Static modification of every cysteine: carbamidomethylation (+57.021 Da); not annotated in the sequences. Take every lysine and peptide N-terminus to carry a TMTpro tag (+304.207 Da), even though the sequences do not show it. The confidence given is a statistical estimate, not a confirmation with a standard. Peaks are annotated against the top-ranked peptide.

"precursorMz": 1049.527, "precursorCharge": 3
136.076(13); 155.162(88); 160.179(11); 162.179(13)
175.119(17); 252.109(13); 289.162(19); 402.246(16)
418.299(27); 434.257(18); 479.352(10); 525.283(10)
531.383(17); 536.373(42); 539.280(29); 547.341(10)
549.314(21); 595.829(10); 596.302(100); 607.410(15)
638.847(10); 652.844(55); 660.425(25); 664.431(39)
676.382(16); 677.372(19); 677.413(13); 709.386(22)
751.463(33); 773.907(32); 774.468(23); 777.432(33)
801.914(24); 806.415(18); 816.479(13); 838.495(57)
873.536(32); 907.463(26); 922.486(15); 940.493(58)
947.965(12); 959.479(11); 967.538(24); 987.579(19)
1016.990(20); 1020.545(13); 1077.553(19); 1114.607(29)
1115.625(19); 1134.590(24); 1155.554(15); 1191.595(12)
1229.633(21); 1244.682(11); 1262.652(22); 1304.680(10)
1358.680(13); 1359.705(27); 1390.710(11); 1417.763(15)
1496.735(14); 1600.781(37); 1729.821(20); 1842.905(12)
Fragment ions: 175.119 = y1 | 289.162 = y2 | 402.246 = y3 | 549.314 = y4 | 677.372 = y5 | 806.415 = y6 | 907.463 = y7 | 1020.545 = y8 | 1134.590 = y9 | 1262.652 = y10 | 1390.710 = y11 | 418.299 = b1 | 531.383 = b2 | 660.425 = b3 | 774.468 = b5 | 873.536 = b6 | 987.579 = b7 | 1244.682 = b9 | 1359.705 = b10
Call: LLEGGVNQEDGPDQQQNLTEQFLNR, firm
Mods: only the fixed ones
Matched intensity: 26%
Backbone bonds with an ion: 19 of 24
Source protein: WD repeat-containing protein 47 (Wdr47, Q8CGF6)
Species: Mus musculus
Residues the ladder does not order: Q8-E9, G11-Q14

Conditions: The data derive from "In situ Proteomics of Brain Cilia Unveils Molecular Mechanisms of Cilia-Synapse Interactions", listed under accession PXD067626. The biological material was derived from Mus musculus. Sample conditions: extract: streptavidin-enriched biotinylated proteins; fraction: fraction 4. For digestion, trypsin was used. Fragmentation: HCD.